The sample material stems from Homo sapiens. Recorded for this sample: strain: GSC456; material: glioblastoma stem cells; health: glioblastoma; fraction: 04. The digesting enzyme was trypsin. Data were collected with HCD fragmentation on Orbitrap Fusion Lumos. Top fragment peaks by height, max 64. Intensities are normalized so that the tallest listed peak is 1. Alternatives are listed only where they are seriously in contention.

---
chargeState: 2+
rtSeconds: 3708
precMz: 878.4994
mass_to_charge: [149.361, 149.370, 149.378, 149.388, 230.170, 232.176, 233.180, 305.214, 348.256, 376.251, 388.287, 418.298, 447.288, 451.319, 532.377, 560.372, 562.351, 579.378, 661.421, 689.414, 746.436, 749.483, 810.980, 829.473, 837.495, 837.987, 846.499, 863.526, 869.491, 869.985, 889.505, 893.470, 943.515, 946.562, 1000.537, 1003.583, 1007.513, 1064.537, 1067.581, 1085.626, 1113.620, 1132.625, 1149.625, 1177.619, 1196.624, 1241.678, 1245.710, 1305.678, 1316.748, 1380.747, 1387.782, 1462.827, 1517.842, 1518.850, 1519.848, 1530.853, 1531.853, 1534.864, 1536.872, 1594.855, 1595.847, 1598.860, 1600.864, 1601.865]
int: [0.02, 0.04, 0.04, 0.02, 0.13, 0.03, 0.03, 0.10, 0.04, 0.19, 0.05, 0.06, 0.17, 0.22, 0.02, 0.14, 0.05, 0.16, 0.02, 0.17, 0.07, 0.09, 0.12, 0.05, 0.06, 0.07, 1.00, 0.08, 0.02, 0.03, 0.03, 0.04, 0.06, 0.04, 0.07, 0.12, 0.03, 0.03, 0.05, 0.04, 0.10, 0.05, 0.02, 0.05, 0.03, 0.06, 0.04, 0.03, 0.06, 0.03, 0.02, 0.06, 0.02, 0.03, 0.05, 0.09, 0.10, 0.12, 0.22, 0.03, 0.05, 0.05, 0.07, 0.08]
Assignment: (+304.21)-AALEGM(+15.99)NGIQK(+304.21)
Confidence: high
Share of listed intensity explained: 67% | Bond coverage: 10 of 10 | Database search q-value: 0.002 | Protein match: E3 ubiquitin-protein ligase HUWE1 (HUWE1, Q7Z6Z7) | Position in protein: 4312-4322 | Species: Homo sapiens | Order not fixed by the main ion series: none
Fragment ions:
305.214  intact tag
348.256  a_1
376.251  b_1
447.288  b_2
451.319  y_1
532.377  a_3
560.372  b_3
562.351  y_2-NH3
579.378  y_2
661.421  a_4
689.414  b_4
746.436  b_5
749.483  y_4
829.473  b_6-CH4SO
846.499  y_5-NH3
863.526  y_5
869.491  parent-H2O²⁺
869.985  parent-NH3²⁺
893.470  b_6
943.515  b_7-CH4SO
946.562  y_6-CH4SO
1000.537  b_8-CH4SO
1003.583  y_7-CH4SO
1007.513  b_7
1064.537  b_8
1067.581  y_7
1113.620  b_9-CH4SO
1132.625  y_8-CH4SO
1149.625  a_9
1177.619  b_9
1196.624  y_8
1241.678  b_10-CH4SO
1245.710  y_9-CH4SO
1305.678  b_10
1316.748  y_10-CH4SO
1380.747  y_10